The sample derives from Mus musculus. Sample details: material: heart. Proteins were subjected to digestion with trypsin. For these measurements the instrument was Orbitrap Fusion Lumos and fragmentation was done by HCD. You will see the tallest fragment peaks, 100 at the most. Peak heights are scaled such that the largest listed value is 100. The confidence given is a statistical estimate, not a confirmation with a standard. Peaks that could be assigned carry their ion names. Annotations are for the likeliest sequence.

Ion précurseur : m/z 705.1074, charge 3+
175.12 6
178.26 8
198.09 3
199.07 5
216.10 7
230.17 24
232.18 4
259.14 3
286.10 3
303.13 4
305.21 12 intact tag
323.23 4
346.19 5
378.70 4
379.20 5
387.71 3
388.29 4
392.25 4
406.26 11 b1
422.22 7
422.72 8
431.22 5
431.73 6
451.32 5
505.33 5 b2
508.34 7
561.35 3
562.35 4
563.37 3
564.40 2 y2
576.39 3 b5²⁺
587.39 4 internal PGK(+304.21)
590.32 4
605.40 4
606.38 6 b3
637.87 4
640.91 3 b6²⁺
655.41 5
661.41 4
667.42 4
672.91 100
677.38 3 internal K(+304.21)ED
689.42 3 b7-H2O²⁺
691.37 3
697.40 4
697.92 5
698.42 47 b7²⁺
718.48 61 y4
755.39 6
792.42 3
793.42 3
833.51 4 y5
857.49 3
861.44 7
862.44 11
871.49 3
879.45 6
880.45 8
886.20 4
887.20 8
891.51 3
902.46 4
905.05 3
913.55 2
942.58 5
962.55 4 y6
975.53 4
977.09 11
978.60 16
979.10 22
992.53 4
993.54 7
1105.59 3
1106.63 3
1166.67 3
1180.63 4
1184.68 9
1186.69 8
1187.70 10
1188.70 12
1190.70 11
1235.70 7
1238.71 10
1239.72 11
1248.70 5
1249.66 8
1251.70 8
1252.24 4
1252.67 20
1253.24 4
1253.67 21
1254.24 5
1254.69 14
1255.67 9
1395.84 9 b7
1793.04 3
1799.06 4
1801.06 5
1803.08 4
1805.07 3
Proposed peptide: (+304.21)-TVTLK(+304.21)EDPGK(+304.21)I
Confidence in the match: 99%
PTMs: a TMTpro tag on the N-terminus, a TMTpro tag on K5 and a TMTpro tag on K10 | Calculated mass: 2112.2976 Da | Precursor mass error: +1.3 ppm | Intensity explained: 22% | Observed mass: 2112.300 Da | Residues the ladder does not order: L4-K5, P8-G9, K10-I11